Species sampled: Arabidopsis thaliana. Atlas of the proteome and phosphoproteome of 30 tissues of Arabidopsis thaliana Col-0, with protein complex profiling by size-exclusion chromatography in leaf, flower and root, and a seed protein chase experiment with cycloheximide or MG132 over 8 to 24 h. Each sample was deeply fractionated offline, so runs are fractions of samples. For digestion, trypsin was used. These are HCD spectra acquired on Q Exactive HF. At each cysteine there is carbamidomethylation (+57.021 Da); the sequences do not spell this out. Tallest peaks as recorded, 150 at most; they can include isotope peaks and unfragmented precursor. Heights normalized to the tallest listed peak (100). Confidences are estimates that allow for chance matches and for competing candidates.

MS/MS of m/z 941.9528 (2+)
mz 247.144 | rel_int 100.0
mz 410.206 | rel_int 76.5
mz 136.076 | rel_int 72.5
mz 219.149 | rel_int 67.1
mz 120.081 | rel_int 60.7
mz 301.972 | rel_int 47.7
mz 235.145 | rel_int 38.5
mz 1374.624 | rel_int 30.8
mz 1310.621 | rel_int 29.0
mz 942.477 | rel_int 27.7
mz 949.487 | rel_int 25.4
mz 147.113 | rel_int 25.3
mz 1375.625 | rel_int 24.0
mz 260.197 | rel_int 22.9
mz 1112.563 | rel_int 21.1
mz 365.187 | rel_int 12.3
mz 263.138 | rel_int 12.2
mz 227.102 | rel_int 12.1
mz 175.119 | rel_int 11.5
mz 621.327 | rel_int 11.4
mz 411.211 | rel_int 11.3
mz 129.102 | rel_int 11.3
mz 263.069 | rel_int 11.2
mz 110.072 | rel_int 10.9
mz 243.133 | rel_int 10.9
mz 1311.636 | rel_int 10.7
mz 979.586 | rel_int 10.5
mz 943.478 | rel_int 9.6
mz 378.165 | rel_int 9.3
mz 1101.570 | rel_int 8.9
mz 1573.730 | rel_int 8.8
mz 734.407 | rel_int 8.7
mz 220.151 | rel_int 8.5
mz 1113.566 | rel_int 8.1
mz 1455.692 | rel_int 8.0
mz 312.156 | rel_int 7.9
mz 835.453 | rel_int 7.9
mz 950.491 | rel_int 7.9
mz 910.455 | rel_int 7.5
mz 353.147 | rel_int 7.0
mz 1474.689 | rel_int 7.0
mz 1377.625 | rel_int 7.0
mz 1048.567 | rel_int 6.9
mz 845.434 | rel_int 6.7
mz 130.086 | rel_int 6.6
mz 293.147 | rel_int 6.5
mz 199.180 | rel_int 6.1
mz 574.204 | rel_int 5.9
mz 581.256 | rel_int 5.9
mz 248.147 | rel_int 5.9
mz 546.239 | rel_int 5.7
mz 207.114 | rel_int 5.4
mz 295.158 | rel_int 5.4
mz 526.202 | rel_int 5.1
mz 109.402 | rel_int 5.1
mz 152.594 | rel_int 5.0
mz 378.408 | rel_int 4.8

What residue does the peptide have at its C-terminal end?
K, lysine.

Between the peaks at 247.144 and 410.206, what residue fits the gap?
It works out to 163.062, which fits tyrosine (Y) (residue mass 163.063).

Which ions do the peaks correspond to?
247.144	b2
410.206	b3
136.076	imm Y
219.149	a2
120.081	imm F
235.145	internal VY-CO
1374.624	y11
1310.621	y11-CH4SO
147.113	y1
1375.625	y11 isotope
260.197	y2
1112.563	y9
263.138	internal VY
621.327	y5
411.211	b3 isotope
129.102	y1-H2O
263.069	internal DM(ox)
378.165	internal YVD
734.407	y6
220.151	a2 isotope
1113.566	y9 isotope
1455.692	y12-H2O
835.453	y7
1048.567	y9-CH4SO
130.086	y1-NH3
248.147	b2 isotope

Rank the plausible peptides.
FVYVDM(ox)YNTLM(ox)DVIK [0.99]

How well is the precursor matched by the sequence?
Error +0.9 ppm vs. calculated m/z 941.9519.